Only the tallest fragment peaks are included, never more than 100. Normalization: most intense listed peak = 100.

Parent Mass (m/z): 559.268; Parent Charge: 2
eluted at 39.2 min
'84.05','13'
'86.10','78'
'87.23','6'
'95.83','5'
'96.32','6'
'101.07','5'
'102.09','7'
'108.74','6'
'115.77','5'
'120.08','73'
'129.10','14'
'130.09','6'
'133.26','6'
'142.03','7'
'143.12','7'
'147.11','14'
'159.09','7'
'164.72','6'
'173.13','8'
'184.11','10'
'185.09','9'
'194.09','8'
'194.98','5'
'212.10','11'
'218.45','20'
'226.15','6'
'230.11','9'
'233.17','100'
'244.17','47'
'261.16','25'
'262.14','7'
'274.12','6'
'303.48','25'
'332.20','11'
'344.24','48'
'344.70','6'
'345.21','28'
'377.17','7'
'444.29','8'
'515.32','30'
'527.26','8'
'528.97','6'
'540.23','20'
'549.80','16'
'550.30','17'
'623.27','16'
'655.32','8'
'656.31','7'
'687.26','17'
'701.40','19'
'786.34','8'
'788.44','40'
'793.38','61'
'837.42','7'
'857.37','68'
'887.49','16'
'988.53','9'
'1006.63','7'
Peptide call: FIAVM(+15.99)YDDK
How sure: confident
Close rivals: n/a
Molecular formula: C51H76N10O16S; Calculated mass: 1116.5161 Da; Share of listed intensity explained: 51%; Backbone bonds with an ion: 7 of 8; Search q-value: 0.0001; Taxon: Drosophila melanogaster; Precursor neutral mass: 1116.521 Da
Peak annotations: 86.10 (L/I immonium), 120.08 (F immonium), 129.10 (y1-H2O), 130.09 (y1-NH3), 147.11 (y1), 233.17 (a2), 261.16 (b2), 262.14 (y2), 332.20 (b3), 377.17 (y3), 527.26 (precursor-CH4SO++), 540.23 (y4), 623.27 (y5-CH4SO), 687.26 (y5), 786.34 (y6), 793.38 (y7-CH4SO), 857.37 (y7)

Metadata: Sample origin: Drosophila melanogaster. Peptides were generated by digestion with trypsin. The instrument in this experiment was Q Exactive HF; ions were fragmented by HCD.